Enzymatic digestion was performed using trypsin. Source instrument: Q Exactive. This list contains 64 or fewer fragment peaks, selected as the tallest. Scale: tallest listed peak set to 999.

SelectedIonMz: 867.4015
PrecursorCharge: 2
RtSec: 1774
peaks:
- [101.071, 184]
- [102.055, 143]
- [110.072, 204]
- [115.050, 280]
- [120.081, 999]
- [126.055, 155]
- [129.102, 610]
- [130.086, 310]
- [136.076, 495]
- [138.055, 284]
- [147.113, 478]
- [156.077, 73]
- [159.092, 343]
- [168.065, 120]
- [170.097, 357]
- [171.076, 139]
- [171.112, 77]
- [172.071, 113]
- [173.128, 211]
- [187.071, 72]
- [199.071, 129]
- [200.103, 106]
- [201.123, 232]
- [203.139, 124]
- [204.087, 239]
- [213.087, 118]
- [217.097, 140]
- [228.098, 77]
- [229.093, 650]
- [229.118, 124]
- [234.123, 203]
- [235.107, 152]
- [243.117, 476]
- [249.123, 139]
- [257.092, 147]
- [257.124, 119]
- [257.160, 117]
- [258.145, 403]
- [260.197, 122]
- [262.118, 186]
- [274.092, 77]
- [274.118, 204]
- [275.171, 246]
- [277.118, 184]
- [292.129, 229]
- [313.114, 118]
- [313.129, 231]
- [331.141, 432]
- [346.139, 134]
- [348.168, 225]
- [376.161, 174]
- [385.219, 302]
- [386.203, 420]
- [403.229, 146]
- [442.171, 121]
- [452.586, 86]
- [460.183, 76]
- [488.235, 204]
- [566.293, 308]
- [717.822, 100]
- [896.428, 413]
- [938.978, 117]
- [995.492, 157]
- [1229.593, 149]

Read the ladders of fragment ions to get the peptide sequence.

Precursor record: m/z 867.4015 | charge 2+ | neutral mass 1732.788 Da.

y series, read from the C-terminus, beginning at water plus a proton (19.018):
y1 147.113: +128.095 = K
y2 275.171: +128.058 = Q
y3 403.229: +128.058 = Q
y4 566.293: +163.064 = Y
y 896.428: +330.135 = an open gap
y 995.492: +99.064 = V
y 1229.593: +234.101 = a gap that may be A + Y, or F + S, or H + P (this step gives no order)
Remaining mass between the last y ion and MH+: 504.20 = an open gap

b ions read from the N-terminal end; the starting point is a proton (1.007):
b 115.050: +114.043 = maybe N, or G + G
b 229.093: +114.043 = N
b 376.161: +147.068 = F

Joining the ladders at b 376.161 and y 1229.593: 129.05 = E

Combined: [gap 114.043]NFE[gap 234.101]V[gap 330.135]YQQK. These steps give only the mass of each gap.

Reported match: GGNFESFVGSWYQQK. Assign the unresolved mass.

GG accounts for the 114.043 gap (calc. 114.043).
SF accounts for the 234.101 gap (calc. 234.100).
GSW accounts for the 330.135 gap (calc. 330.133).
Its calculated mass is 1732.785 Da, and the precursor gives 1732.788.

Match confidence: high
What each peak is: Imm-Q (101.071); Imm-E (102.055); b2+ (115.050); Imm-F (120.081); y1-H2O+ (129.102); y1-NH3+ (130.086); Imm-Y (136.076); y1+ (147.113); Imm-W (159.092); int(GN) (172.071); int(SF-H2O) (217.097); b3+ (229.093); int(NF-CO) (234.123); int(SF) (235.107); int(FE-CO) (249.123); int(QQ) (257.124); y2-H2O+ (257.160); y2-NH3+ (258.145); int(NF) (262.118); int(SW) (274.118); y2+ (275.171); int(FE) (277.118); int(YQ) (292.129); int(GSW-H2O) (313.129); int(GSW) (331.141); a4+ (348.168); b4+ (376.161); y3-H2O+ (385.219); y3-NH3+ (386.203); y3+ (403.229); y4+ (566.293); y7+ (896.428); y8+ (995.492); y10+ (1229.593)